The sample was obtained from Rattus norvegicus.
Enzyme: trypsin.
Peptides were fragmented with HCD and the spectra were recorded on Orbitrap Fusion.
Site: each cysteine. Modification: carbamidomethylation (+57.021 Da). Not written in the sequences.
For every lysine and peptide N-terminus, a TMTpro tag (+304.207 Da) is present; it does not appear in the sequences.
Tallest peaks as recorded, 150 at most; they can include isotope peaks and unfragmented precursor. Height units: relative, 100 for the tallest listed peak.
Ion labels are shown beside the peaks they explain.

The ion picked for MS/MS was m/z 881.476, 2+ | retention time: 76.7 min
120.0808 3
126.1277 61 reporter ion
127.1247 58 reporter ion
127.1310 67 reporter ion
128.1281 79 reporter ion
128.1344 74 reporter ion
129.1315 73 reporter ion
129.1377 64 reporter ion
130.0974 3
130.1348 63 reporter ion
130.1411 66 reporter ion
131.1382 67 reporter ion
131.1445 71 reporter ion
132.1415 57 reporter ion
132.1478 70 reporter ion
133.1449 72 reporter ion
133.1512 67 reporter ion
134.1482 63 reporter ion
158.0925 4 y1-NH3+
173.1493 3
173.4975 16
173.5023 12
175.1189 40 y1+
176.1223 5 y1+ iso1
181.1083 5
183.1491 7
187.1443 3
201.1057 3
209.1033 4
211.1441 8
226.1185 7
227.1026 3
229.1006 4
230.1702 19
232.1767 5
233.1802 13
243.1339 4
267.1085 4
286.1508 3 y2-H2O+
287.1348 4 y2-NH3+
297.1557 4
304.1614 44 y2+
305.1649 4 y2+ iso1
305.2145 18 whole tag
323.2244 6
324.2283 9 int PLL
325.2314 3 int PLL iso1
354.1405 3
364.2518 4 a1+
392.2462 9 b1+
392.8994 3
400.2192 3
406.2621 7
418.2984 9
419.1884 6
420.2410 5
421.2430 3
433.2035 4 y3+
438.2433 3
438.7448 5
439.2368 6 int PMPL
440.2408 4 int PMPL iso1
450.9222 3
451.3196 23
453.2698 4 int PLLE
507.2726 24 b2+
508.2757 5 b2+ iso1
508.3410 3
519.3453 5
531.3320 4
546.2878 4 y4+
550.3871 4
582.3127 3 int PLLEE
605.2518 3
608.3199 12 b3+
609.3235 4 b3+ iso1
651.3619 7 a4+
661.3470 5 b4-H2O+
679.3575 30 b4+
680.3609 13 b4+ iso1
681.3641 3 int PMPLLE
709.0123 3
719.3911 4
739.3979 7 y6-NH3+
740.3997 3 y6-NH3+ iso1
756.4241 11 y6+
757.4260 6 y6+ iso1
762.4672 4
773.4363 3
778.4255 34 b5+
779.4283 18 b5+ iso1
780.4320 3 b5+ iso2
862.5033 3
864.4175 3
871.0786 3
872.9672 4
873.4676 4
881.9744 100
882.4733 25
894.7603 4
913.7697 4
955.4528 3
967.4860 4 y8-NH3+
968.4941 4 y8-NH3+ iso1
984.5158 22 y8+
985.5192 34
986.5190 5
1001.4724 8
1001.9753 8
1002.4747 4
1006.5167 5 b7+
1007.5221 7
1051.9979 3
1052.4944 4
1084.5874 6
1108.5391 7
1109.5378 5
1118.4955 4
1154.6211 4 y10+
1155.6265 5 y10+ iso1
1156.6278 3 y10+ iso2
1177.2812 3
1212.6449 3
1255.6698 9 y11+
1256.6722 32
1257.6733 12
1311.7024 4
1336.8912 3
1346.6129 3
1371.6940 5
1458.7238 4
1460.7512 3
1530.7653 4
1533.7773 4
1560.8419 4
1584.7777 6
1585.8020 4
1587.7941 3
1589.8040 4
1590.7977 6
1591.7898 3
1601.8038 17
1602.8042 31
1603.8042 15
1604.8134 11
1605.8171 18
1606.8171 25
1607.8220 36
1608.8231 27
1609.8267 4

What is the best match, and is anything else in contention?
1. SDTAVPMPLLEER | 99%

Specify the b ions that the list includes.
b1, b2, b3, b4, b5 and b7.

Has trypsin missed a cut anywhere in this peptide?
Zero missed sites.